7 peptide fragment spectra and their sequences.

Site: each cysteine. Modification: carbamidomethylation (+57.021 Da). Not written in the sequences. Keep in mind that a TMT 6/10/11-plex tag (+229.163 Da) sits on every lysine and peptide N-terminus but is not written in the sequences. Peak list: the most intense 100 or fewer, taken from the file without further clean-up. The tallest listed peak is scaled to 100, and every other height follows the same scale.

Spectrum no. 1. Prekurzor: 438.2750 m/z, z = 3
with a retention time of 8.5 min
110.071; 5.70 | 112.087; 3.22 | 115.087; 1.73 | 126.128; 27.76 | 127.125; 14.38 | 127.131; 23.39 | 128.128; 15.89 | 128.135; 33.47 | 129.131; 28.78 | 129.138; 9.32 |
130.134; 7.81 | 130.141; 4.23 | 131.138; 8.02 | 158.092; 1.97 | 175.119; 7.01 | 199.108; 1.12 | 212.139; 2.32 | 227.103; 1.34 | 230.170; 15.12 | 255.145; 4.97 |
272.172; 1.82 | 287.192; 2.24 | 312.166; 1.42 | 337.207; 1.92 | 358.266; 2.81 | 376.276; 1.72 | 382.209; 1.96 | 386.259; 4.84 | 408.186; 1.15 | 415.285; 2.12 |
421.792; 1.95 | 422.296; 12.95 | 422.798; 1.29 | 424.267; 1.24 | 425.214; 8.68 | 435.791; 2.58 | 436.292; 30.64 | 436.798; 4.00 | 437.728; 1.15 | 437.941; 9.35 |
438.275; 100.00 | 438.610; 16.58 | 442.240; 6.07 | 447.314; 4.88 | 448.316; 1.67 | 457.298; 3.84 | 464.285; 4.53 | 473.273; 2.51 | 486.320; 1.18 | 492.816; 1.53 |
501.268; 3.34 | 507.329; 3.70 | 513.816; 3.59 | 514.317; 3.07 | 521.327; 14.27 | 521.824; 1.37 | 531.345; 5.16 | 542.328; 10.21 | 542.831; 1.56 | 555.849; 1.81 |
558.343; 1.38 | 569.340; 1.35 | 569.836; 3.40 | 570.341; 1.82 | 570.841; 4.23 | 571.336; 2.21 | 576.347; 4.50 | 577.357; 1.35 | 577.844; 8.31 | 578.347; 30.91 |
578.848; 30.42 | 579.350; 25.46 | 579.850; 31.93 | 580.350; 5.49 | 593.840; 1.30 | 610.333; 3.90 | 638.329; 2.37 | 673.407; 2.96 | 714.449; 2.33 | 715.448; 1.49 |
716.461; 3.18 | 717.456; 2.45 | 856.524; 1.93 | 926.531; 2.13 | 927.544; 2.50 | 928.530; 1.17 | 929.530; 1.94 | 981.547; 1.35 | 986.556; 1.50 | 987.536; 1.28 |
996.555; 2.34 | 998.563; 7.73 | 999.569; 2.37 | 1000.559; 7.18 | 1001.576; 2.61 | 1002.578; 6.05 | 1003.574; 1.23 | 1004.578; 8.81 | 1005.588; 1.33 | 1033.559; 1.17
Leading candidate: GVAGKP[+15.9949]GPR
ID confidence: probable, 90%
Next best: n/a
Protein's organism: Homo sapiens
Marked peaks: imm R-NH3 at 112.087 | reporter ion at 126.128 | reporter ion at 127.125 | reporter ion at 127.131 | reporter ion at 128.128 | reporter ion at 128.135 | reporter ion at 129.131 | reporter ion at 129.138 | reporter ion at 130.134 | reporter ion at 130.141 | reporter ion at 131.138 | y1-NH3 at 158.092 | y1 at 175.119 | intact tag at 230.170 | y2-NH3 at 255.145 | y2 at 272.172 | b1 at 287.192 | y3-NH3 at 312.166 | a2 at 358.266 | b2 at 386.259 | y4-NH3 at 425.214 | b5++ at 436.292 | b5++ iso1 at 436.798 | prec+++ at 438.275 | prec+++ iso1 at 438.610 | y4 at 442.240 | b3 at 457.298 | y7++ at 464.285 | b6++ at 492.816 | y8++ at 513.816 | y8++ iso1 at 514.317 | b7++ at 521.327 | b7++ iso1 at 521.824 | y6 at 856.524

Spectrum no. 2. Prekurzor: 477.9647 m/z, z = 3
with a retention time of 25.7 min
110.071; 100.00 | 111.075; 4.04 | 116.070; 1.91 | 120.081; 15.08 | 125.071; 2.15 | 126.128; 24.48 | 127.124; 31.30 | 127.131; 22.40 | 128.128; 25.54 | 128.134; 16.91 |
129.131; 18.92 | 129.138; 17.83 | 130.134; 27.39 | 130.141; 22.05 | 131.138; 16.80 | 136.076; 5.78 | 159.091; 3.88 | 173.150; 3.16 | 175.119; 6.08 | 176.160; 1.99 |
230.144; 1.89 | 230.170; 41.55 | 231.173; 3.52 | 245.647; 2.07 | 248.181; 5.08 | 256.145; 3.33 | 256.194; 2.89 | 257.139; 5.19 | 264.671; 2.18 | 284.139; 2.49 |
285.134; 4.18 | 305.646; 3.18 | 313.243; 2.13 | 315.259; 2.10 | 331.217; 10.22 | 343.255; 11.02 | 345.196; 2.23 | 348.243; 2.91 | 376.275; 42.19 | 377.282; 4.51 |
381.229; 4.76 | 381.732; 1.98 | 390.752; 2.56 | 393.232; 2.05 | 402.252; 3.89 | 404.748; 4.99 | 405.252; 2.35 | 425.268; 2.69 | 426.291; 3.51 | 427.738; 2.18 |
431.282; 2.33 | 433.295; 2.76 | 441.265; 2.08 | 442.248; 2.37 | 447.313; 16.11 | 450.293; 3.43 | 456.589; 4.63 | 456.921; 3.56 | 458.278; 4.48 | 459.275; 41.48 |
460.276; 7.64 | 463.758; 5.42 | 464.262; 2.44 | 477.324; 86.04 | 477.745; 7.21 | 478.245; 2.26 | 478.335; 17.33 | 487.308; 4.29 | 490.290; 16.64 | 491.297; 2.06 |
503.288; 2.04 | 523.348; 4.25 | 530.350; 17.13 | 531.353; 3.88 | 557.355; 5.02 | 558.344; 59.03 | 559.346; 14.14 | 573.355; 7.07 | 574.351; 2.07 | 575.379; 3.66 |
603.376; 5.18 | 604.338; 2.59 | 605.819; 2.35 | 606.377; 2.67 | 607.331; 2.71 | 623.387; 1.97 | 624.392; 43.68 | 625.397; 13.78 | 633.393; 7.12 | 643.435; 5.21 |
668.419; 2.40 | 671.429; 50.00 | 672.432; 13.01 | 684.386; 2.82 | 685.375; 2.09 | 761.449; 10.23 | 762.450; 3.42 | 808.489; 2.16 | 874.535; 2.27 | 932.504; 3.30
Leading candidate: TQVLHFTK
ID confidence: probable, 90%
Next best: n/a
Marked peaks: imm H at 110.071 | imm H iso1 at 111.075 | imm F at 120.081 | reporter ion at 126.128 | reporter ion at 127.124 | reporter ion at 127.131 | reporter ion at 128.128 | reporter ion at 128.134 | reporter ion at 129.131 | reporter ion at 129.138 | reporter ion at 130.134 | reporter ion at 130.141 | reporter ion at 131.138 | intact tag at 230.170 | intact tag iso1 at 231.173 | internal HF-CO at 257.139 | internal HF at 285.134 | b1 at 331.217 | y1 at 376.275 | y1 iso1 at 377.282 | y4++ at 381.229 | y4++ iso1 at 381.732 | b5++ at 404.748 | b5++ iso1 at 405.252 | a2 at 431.282 | b2-H2O at 441.265 | b2-NH3 at 442.248 | b2 at 459.275 | b2 iso1 at 460.276 | y6++ at 487.308 | a3 at 530.350 | a3 iso1 at 531.353 | b3 at 558.344 | b3 iso1 at 559.346 | y3-H2O at 606.377 | y3 at 624.392 | y3 iso1 at 625.397 | a4 at 643.435 | b4 at 671.429 | b4 iso1 at 672.432 | y4 at 761.449 | y4 iso1 at 762.450 | b5 at 808.489 | y5 at 874.535

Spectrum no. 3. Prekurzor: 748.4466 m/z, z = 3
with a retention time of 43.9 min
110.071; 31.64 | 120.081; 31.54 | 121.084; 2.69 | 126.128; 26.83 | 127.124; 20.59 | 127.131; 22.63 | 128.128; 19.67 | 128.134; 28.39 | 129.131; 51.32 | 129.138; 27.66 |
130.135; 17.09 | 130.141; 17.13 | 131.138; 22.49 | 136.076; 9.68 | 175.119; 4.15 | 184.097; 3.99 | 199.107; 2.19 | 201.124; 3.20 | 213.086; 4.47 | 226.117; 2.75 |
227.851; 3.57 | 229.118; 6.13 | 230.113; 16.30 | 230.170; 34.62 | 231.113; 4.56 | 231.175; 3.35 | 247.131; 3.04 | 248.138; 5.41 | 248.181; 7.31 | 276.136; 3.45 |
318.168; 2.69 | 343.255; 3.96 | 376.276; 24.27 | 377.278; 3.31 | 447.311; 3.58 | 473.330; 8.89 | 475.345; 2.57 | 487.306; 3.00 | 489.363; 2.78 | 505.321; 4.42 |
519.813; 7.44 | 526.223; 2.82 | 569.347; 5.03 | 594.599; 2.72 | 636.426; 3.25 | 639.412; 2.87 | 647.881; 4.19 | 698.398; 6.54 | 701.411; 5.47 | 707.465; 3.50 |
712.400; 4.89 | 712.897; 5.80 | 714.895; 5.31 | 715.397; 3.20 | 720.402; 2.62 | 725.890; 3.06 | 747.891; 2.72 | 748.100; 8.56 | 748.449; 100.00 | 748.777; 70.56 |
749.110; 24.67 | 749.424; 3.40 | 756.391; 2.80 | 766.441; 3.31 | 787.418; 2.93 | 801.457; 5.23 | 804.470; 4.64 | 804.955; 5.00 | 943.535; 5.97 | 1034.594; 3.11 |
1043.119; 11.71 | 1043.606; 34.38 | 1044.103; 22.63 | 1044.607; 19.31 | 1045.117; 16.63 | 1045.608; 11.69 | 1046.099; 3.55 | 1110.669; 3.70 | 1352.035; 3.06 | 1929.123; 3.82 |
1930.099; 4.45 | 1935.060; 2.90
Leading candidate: KVESLQEEIAFLK and a sodium ion in place of a proton (+21.982 Da), position not fixed by the fragments
ID confidence: probable, 90%
Next best: n/a
Protein's organism: Homo sapiens
Marked peaks: imm F at 120.081 | imm F iso1 at 121.084 | reporter ion at 126.128 | reporter ion at 127.124 | reporter ion at 127.131 | reporter ion at 128.128 | reporter ion at 128.134 | reporter ion at 129.131 | reporter ion at 129.138 | reporter ion at 130.135 | reporter ion at 130.141 | reporter ion at 131.138 | intact tag at 230.170 | intact tag iso1 at 231.175 | y1 at 376.276 | y1 iso1 at 377.278 | y2 at 489.363 | y3 at 636.426 | b7++ at 647.881 | y4 at 707.465 | b8++ at 712.400 | b8++ iso1 at 712.897 | y10++ at 714.895 | y10++ iso1 at 715.397 | prec+++ at 748.449 | prec+++ iso1 at 748.777 | prec+++ iso2 at 749.110 | b10++ at 804.470

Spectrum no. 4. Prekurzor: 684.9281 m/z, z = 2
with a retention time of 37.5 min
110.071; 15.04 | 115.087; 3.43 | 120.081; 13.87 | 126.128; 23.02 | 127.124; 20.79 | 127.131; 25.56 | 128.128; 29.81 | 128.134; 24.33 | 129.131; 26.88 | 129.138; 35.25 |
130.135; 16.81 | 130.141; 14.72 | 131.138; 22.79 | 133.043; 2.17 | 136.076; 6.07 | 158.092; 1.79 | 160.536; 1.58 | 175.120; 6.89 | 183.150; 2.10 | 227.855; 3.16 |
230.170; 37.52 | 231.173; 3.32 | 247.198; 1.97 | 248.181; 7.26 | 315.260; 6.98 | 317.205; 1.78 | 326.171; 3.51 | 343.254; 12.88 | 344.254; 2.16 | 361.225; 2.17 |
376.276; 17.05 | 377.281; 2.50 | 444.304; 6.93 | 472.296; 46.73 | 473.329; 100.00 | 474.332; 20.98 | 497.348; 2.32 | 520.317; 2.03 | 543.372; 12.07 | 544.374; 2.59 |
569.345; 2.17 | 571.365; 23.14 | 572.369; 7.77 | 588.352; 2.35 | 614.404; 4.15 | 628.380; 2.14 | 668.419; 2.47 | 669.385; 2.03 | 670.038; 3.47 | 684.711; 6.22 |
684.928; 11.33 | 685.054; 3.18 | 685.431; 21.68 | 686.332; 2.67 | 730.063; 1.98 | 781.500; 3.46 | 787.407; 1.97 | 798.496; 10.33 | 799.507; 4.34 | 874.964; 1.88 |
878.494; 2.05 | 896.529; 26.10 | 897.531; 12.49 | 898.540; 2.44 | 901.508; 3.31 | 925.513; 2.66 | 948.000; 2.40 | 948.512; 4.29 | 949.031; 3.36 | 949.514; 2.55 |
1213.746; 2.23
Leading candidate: LEVPLDPK
ID confidence: secure, 99%
Next best: n/a
Protein's organism: Homo sapiens
Marked peaks: reporter ion at 126.128 | reporter ion at 127.124 | reporter ion at 127.131 | reporter ion at 128.128 | reporter ion at 128.134 | reporter ion at 129.131 | reporter ion at 129.138 | reporter ion at 130.135 | reporter ion at 130.141 | reporter ion at 131.138 | intact tag at 230.170 | intact tag iso1 at 231.173 | a1 at 315.260 | internal EVP at 326.171 | b1 at 343.254 | b1 iso1 at 344.254 | y1 at 376.276 | y1 iso1 at 377.281 | a2 at 444.304 | b2 at 472.296 | y2 at 473.329 | y2 iso1 at 474.332 | a3 at 543.372 | a3 iso1 at 544.374 | b3 at 571.365 | b3 iso1 at 572.369 | y3 at 588.352 | b4 at 668.419 | prec++ at 684.928 | b5 at 781.500 | y5 at 798.496 | b6 at 896.529 | b6 iso1 at 897.531 | b6 iso2 at 898.540

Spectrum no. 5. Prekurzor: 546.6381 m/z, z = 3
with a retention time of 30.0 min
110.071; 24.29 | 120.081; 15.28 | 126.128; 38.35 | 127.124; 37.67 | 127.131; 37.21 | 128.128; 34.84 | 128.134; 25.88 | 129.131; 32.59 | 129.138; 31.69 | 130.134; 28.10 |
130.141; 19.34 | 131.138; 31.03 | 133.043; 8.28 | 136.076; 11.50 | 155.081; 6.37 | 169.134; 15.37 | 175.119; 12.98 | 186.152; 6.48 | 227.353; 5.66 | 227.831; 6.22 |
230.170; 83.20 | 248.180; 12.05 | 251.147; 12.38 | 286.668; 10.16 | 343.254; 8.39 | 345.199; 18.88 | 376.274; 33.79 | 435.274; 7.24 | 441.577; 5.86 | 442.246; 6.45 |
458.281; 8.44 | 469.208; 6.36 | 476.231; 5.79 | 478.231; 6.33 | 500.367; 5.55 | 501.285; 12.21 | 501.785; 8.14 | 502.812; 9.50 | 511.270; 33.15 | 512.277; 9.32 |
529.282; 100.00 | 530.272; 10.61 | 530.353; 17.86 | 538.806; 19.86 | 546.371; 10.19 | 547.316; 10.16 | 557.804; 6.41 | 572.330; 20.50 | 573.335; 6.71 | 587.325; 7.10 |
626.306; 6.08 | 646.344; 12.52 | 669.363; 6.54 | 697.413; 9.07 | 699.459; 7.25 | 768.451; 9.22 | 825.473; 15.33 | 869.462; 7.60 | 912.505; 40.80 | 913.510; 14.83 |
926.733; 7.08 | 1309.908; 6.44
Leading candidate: DPSPVSGPVHLFR via the M+1 peak
ID confidence: secure, 99%
Next best: n/a
Protein's organism: Homo sapiens
Marked peaks: imm H at 110.071 | imm F at 120.081 | reporter ion at 126.128 | reporter ion at 127.124 | reporter ion at 127.131 | reporter ion at 128.128 | reporter ion at 128.134 | reporter ion at 129.131 | reporter ion at 129.138 | reporter ion at 130.134 | reporter ion at 130.141 | reporter ion at 131.138 | internal GP at 155.081 | y1 at 175.119 | intact tag at 230.170 | y4++ at 286.668 | b1 at 345.199 | y3 at 435.274 | b2 at 442.246 | a3 at 501.285 | b3-H2O at 511.270 | b3-H2O iso1 at 512.277 | b3 at 529.282 | y4 at 572.330 | y4 iso1 at 573.335 | y6 at 768.451 | y7 at 825.473 | b7 at 869.462 | y8 at 912.505 | y8 iso1 at 913.510

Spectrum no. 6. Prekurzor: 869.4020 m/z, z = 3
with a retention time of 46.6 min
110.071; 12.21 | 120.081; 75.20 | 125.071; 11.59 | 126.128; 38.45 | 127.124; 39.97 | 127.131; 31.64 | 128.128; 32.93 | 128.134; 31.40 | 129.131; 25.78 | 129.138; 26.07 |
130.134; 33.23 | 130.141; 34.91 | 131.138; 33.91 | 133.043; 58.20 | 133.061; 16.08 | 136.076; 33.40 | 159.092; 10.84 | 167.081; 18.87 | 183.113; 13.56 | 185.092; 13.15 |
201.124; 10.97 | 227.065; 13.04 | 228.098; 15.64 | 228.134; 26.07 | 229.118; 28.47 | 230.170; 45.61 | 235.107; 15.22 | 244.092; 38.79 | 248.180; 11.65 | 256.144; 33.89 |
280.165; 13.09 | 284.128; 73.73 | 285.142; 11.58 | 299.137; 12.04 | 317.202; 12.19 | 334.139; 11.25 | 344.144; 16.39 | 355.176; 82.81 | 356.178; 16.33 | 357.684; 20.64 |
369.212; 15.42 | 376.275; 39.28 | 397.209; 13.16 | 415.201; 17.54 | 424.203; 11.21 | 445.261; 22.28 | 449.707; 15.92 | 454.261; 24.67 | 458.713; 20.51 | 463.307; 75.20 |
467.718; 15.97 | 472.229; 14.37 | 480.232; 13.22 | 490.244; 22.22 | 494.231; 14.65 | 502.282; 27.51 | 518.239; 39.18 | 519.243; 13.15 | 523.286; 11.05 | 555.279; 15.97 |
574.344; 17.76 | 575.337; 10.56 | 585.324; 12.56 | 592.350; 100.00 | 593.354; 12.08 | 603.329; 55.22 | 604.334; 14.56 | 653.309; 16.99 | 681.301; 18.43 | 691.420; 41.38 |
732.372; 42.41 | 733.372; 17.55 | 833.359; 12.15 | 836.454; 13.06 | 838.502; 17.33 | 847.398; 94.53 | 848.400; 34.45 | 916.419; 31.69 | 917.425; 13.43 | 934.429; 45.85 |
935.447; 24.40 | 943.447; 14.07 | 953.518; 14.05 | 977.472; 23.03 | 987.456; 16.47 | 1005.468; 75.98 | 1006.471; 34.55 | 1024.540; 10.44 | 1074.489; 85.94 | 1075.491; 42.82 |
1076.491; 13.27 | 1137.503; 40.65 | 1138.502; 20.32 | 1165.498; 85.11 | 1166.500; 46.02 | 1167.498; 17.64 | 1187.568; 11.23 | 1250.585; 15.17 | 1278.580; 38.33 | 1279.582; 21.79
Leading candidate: SGAGTEDSACIPWAYYSTVDQV
ID confidence: probable, 90%
Next best: n/a
Protein's organism: Homo sapiens
Marked peaks: reporter ion at 126.128 | reporter ion at 127.124 | reporter ion at 127.131 | reporter ion at 128.128 | reporter ion at 128.134 | reporter ion at 129.131 | reporter ion at 129.138 | reporter ion at 130.134 | reporter ion at 130.141 | reporter ion at 131.138 | imm C(cam) at 133.043 | imm Y at 136.076 | imm W at 159.092 | y2-H2O at 228.134 | y2-NH3 at 229.118 | intact tag at 230.170 | b1 at 317.202 | y3-NH3 at 344.144 | internal PWA at 355.176 | internal PWA iso1 at 356.178 | b3 at 445.261 | b4 at 502.282 | internal PWAY at 518.239 | internal PWAY iso1 at 519.243 | a5 at 575.337 | b5-H2O at 585.324 | b5 at 603.329 | b5 iso1 at 604.334 | internal PWAYY at 681.301 | b6 at 732.372 | b6 iso1 at 733.372 | b7 at 847.398 | b7 iso1 at 848.400 | b8-H2O at 916.419 | b8-H2O iso1 at 917.425 | b8 at 934.429 | a9 at 977.472 | b9-H2O at 987.456 | b9 at 1005.468 | b9 iso1 at 1006.471 | a10 at 1137.503 | a10 iso1 at 1138.502 | b10 at 1165.498 | b10 iso1 at 1166.500 | b10 iso2 at 1167.498 | a11 at 1250.585 | b11 at 1278.580 | b11 iso1 at 1279.582

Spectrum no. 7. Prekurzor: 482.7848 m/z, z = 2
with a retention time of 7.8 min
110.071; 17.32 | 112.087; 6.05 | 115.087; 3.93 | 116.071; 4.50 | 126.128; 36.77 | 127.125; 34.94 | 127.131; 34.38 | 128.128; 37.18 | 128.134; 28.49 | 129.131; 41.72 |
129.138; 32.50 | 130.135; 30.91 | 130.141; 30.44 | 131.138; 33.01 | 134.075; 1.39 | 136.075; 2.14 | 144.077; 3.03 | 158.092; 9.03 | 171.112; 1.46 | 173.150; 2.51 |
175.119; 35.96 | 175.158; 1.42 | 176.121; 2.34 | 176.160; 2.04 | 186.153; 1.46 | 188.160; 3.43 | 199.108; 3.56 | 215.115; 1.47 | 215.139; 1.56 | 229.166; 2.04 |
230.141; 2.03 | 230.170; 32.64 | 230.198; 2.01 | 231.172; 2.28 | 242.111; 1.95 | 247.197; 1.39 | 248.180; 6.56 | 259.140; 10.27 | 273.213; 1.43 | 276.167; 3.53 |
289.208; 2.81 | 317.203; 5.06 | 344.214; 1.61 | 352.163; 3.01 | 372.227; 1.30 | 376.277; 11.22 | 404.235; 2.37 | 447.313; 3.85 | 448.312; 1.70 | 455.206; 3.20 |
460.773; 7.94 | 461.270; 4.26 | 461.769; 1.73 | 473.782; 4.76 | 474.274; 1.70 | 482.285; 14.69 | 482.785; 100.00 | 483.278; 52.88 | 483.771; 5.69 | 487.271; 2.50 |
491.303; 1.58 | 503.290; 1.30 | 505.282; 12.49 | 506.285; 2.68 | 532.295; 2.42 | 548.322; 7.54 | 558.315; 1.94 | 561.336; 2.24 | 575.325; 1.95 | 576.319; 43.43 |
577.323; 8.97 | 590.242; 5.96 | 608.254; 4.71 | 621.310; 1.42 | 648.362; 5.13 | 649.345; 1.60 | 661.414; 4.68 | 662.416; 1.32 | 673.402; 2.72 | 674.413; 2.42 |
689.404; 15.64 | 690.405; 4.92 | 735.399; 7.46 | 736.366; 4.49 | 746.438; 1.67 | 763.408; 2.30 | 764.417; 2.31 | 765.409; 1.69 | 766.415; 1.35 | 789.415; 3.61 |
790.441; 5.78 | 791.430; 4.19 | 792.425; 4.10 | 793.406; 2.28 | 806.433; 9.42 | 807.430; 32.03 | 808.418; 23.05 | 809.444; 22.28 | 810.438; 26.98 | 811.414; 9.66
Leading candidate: SSTAITR
ID confidence: secure, 98%
Next best: n/a
Protein's organism: Homo sapiens
Marked peaks: imm R-NH3 at 112.087 | reporter ion at 126.128 | reporter ion at 127.125 | reporter ion at 127.131 | reporter ion at 128.128 | reporter ion at 128.134 | reporter ion at 129.131 | reporter ion at 129.138 | reporter ion at 130.135 | reporter ion at 130.141 | reporter ion at 131.138 | y1-NH3 at 158.092 | y1 at 175.119 | y1 iso1 at 176.121 | intact tag at 230.170 | intact tag iso1 at 231.172 | y2-NH3 at 259.140 | y2 at 276.167 | a1 at 289.208 | b1 at 317.203 | y3-NH3 at 372.227 | b2 at 404.235 | prec-H2O++ at 473.782 | prec-NH3++ at 474.274 | prec++ at 482.785 | b3-H2O at 487.271 | b3 at 505.282 | b3 iso1 at 506.285 | a4 at 548.322 | y5 at 561.336 | b4 at 576.319 | b4 iso1 at 577.323 | y6 at 648.362 | b5 at 689.404 | b5 iso1 at 690.405

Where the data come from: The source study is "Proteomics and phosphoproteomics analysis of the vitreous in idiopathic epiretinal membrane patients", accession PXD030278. Organism: Homo sapiens. The sample: material: vitreous humor. enzyme=trypsin. Precursors were fragmented using HCD; instrument: Orbitrap Exploris 480.